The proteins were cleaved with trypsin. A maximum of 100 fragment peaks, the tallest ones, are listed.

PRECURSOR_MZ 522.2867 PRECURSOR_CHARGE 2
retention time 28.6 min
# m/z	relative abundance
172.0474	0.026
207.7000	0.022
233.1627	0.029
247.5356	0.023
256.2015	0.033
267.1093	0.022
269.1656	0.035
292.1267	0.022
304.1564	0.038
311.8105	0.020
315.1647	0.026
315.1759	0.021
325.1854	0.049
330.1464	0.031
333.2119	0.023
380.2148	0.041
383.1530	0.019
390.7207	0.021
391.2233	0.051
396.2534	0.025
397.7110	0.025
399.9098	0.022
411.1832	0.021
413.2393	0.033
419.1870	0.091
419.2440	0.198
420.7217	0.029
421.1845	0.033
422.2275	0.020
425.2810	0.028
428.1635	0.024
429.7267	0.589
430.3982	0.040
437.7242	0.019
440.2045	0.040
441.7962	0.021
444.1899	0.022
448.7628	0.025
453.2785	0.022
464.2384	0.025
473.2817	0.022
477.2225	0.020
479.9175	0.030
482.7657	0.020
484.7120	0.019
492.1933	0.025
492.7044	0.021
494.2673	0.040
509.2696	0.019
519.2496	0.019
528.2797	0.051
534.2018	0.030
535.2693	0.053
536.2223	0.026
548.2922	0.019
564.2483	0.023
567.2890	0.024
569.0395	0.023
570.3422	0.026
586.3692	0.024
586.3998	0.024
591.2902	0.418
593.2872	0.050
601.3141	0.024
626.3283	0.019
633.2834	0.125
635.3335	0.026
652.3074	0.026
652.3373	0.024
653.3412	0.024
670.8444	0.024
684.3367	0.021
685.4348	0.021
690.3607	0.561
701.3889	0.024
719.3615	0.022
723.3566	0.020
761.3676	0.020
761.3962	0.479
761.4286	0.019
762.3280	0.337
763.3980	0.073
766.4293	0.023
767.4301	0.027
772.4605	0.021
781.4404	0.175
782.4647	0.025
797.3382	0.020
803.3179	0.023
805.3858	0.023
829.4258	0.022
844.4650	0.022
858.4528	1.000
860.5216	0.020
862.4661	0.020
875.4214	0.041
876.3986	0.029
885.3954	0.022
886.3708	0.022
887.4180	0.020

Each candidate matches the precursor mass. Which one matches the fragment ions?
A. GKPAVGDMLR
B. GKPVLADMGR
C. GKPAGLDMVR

GKPAVGDMLR, candidate A. In terms of matched b and y ions, the counts are 7 for A, 3 for B and 4 for C.

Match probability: 99%
Fragment ions: 325.1854 is PAVG internal | 419.2440 is y3 | 420.7217 is y8-H2O++ | 429.7267 is y8++ | 453.2785 is b5 | 591.2902 is y5 | 690.3607 is y6 | 761.3962 is y7 | 858.4528 is y8